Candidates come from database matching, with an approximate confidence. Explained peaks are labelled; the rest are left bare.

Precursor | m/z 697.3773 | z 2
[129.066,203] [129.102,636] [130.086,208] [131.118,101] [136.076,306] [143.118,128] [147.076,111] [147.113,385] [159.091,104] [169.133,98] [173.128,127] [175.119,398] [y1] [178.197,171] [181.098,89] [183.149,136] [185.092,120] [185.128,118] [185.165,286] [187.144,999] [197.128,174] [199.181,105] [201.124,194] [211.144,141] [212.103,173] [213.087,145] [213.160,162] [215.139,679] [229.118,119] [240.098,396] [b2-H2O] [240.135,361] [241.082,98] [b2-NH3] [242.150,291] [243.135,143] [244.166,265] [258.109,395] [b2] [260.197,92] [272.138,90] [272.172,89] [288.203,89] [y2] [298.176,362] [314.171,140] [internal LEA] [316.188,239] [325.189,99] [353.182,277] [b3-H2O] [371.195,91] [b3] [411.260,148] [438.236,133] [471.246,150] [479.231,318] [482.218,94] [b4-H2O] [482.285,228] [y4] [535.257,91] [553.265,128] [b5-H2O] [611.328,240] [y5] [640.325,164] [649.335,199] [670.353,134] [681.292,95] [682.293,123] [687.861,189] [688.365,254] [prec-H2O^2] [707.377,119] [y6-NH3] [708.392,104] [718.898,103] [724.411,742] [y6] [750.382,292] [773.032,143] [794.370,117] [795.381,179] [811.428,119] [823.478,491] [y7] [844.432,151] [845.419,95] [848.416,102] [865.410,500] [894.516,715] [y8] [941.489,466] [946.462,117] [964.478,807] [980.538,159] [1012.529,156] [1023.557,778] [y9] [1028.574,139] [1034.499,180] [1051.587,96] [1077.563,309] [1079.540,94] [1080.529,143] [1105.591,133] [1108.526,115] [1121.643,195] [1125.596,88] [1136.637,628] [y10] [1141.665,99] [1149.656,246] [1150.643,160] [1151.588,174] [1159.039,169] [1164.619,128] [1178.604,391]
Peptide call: EQLEAVLEGHLR (0.99)
Modified residues: none | Chemical formula: C60H100N18O20 | Matched intensity: 28% | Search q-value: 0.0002 | Taxon: Homo sapiens

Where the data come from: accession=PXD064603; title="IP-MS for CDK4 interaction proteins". Sample: Homo sapiens. Experimental condition: strain: HEK-293T; material: cells; genotype: Flag empty vector; treatment: anti-Flag immunoprecipitation; time: 48 h after transfection; extract: Flag M2-agarose pull-down, SDS-PAGE. Digestion enzyme: trypsin. Spectra were recorded on Orbitrap Fusion Lumos using HCD fragmentation.